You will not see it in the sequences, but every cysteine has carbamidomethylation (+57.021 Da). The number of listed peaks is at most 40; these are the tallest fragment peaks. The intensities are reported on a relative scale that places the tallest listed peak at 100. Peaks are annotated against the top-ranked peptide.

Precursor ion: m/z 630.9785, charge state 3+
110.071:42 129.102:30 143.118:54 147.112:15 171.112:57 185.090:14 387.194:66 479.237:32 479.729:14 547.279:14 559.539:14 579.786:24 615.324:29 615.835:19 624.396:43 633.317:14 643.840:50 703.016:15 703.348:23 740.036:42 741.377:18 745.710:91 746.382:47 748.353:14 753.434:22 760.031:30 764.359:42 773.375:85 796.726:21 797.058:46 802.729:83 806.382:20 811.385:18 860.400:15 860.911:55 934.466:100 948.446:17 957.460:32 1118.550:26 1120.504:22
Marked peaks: 147.112 [y1+ +K] | 547.279 [y4+ +ERD] | 773.375 [y6+ +PE] | 387.194 [y6++] | 860.400 [y7+ +S] | 957.460 [y8+ +P] | 479.237 [y8++] | 811.385 [y13++] | 860.911 [y14++ +V] | 171.112 [b2+ +AV] | 934.466 [b8+] | 1118.550 [b10+ +PS] | 129.102 [y1-H2O+] | 806.382 [b14-H2O++] | 143.118 [a2+] | 185.090 [internal-PS]
Candidates, best first: {"AVVYRETDPSPEERDK": "highly likely, 90%"}
PTMs: none
Order not shown by the fragments: A1-V2, Y4-D8, P11-E12, E13-D15

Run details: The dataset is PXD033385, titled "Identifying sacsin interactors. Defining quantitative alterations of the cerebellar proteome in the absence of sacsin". The study's record names Homo sapiens and Mus musculus. Recorded for this sample: strain: C57BL/6; material: cerebellum; genotype: wild type; extract: whole tissue lysate (8 M urea); method: Orbitrap Exploris 480. Digestion protease: trypsin. MS/MS fragmentation: HCD.